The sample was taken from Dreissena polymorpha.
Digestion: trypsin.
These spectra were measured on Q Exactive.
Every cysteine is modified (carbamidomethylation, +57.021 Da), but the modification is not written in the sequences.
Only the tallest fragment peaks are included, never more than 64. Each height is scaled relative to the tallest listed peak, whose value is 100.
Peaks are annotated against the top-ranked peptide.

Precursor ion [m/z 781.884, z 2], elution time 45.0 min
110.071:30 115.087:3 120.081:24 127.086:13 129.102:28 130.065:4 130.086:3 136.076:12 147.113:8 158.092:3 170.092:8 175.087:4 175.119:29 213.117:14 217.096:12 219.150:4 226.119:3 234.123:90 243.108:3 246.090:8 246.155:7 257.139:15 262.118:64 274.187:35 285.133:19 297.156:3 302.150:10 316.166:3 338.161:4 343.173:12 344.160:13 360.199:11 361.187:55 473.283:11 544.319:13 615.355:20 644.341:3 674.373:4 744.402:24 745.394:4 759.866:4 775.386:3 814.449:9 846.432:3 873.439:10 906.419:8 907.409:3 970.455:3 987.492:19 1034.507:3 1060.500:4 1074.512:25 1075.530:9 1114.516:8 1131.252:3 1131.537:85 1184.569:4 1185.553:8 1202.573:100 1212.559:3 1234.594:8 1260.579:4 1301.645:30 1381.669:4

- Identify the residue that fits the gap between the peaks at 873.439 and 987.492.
  Subtraction gives 114.053, which matches the residue mass of asparagine (N) (114.043).

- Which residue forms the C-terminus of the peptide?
  The residue is arginine (R).

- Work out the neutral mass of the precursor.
  1561.753 Da, calculated as (m/z − 1.00728) × 2.

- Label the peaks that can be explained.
  y1 = 175.12 | y2 = 246.16 | y3 = 360.20 | y4 = 473.28 | y5 = 544.32 | y6 = 615.36 | y7 = 744.40 | y8 = 873.44 | y9 = 987.49 | y10 = 1074.51 | y11 = 1131.54 | y12 = 1202.57 | y13 = 1301.65 | b2 = 262.12 | b3 = 361.19 | y1-NH3 = 158.09 | y9-NH3 = 970.46 | y11-NH3 = 1114.52 | y12-H2O = 1184.57 | b3-H2O = 343.17 | b3-NH3 = 344.16 | b12-H2O = 1185.55 | a2 = 234.12 | F immonium = 120.08

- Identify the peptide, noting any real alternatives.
  1) NFVAGSNEEAALNAR - almost certain